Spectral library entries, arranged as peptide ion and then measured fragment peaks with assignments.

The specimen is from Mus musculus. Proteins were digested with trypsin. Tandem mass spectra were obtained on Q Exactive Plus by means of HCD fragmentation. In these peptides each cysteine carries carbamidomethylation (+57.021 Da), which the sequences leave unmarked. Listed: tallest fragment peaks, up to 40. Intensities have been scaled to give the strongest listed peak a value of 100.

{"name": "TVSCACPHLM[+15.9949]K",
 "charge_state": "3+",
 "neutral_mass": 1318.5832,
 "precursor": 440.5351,
 "peak_mz": [101.072,102.055,104.053,105.066,110.071,120.081,128.107,129.066,129.102,130.086,133.043,136.076,147.113,155.118,157.060,173.128,175.119,181.097,201.123,211.009,215.138,228.097,228.134,239.087,239.125,244.166,248.069,258.145,288.203,294.147,422.216,432.256,577.342,636.281,641.342,734.366,767.350,808.408,872.408,894.404],
 "int": [16,16,5,23,21,40,16,5,68,23,12,49,47,5,5,100,23,11,15,10,9,15,5,5,10,36,17,5,9,5,16,14,9,14,11,11,9,9,10,5],
 "assignment": ["","","immonium M","","immonium H","","","","y1-H2O","y1-NH3","immonium C(cam)","","y1","","","a2","","","b2","","","","","","","","","","","y2","","","y5-CH4SO","","y5","","","y7-CH4SO","y7",""]}
Conf.: secure

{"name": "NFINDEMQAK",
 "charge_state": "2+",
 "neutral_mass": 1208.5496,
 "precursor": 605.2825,
 "peak_mz": [84.045,84.081,86.097,88.040,97.443,101.071,102.055,110.071,120.081,129.102,130.065,130.086,136.076,147.112,175.086,175.119,217.097,218.150,230.078,233.164,234.123,249.122,262.118,316.163,328.196,329.181,346.207,357.191,359.118,375.200,403.197,421.208,477.248,490.155,686.344,721.312,818.333,835.360,948.442,1105.497],
 "int": [6,15,56,18,13,4,4,8,50,16,9,6,7,9,8,9,19,12,7,7,100,4,30,4,4,4,9,3,7,13,9,8,8,7,6,11,8,37,31,8],
 "assignment": ["immonium E-H2O","immonium K-NH3","immonium L/I","immonium D","","immonium Q","immonium E","","immonium F","y1-H2O","","y1-NH3","","y1","","","","y2","internal ND","","a2","","b2","","y3-H2O","y3-NH3","y3","b3-H2O","internal NDE","b3","","","y4","internal NDEM","","y6","y7-NH3","y7","y8",""]}
Conf.: secure